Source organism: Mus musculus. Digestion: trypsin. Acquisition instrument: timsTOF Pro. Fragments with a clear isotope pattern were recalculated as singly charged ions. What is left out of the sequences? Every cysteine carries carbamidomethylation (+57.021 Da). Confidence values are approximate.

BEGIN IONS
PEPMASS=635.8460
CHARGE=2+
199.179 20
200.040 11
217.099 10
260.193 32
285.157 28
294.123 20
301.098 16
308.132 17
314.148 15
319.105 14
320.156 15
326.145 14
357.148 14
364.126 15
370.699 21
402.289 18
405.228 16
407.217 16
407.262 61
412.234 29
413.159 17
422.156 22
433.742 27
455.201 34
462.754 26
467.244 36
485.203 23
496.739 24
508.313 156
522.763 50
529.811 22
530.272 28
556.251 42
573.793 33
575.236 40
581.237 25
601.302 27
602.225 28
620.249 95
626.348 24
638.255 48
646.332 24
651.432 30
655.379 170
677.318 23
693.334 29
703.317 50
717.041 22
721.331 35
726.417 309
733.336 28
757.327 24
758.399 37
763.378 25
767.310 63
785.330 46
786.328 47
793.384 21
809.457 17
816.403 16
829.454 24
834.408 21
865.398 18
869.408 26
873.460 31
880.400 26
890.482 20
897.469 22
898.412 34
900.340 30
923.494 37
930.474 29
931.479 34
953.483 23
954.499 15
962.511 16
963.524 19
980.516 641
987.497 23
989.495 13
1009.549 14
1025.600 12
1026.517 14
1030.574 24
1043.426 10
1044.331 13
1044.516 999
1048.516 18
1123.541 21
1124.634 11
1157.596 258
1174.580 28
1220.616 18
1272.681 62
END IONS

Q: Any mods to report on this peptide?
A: Yes. Modification list: oxidation on M6.

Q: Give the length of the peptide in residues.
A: The peptide is 12 residues long.

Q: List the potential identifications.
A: IIGGGM(+15.99)AFTFLK
Assignment confidence: very strong, 99%

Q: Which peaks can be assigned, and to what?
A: 260.193 y2, 407.262 y3, 508.313 y4, 655.379 y5, 726.417 y6, 873.460 y7, 930.474 y8, 987.497 y9, 1044.516 y10, 522.763 y10++, 1157.596 y11, 763.378 b8, 809.457 y7-CH4SO, 923.494 y9-CH4SO, 980.516 y10-CH4SO, 1026.517 y10-H2O, 199.179 a2, 285.157 internal IGGG, 319.105 internal GGGM(+15.99)

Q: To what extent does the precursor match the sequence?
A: By calculation the m/z is 635.8468, which means an error of -1.3 ppm.